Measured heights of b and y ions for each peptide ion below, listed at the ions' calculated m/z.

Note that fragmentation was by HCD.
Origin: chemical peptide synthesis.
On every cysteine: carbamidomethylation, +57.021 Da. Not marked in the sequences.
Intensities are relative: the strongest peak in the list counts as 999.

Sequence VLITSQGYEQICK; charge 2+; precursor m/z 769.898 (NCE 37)
    147.113 ... 79 y1
    213.160 ... 999 b2
    307.143 ... 540 y2
    326.244 ... 76 b3
    420.228 ... 216 y3
    427.292 ... 40 b4
    548.286 ... 157 y4
    677.329 ... 160 y5
    720.364 ... 6 y12 2+
    840.392 ... 83 y6
    897.413 ... 292 y7
    1025.472 ... 44 y8
    1112.504 ... 163 y9
    1213.552 ... 199 y10
    1326.636 ... 52 y11

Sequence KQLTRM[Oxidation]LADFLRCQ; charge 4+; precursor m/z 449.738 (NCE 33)
    147.076 ... 725 y1
    257.161 ... 50 b2
    288.650 ... 50 y4 2+
    307.107 ... 116 y2
    314.200 ... 31 b5 2+
    362.184 ... 44 y5 2+
    370.245 ... 48 b3
    387.718 ... 222 b6 2+
    444.260 ... 369 b7 2+
    463.208 ... 999 y3
    479.779 ... 195 b8 2+
    497.282 ... 104 b12 3+
    537.292 ... 950 b9 2+
    550.625 ... 52 b13 3+
    576.292 ... 409 y4
    610.826 ... 228 b10 2+
    723.361 ... 69 y5
    745.419 ... 40 b12 2+
    838.388 ... 52 y6

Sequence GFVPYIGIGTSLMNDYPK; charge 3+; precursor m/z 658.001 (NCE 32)
    147.113 ... 236 y1
    205.097 ... 999 b2
    244.166 ... 398 y2
    304.166 ... 187 b3
    407.229 ... 130 y3
    522.256 ... 64 y4
    563.266 ... 25 y10 2+
    636.299 ... 230 y5
    767.339 ... 312 y6
    786.392 ... 31 y14 2+
    834.919 ... 24 y15 2+
    880.423 ... 95 y7
    967.455 ... 29 y8
    1125.525 ... 74 y10
    1295.630 ... 78 y12
    1408.714 ... 34 y13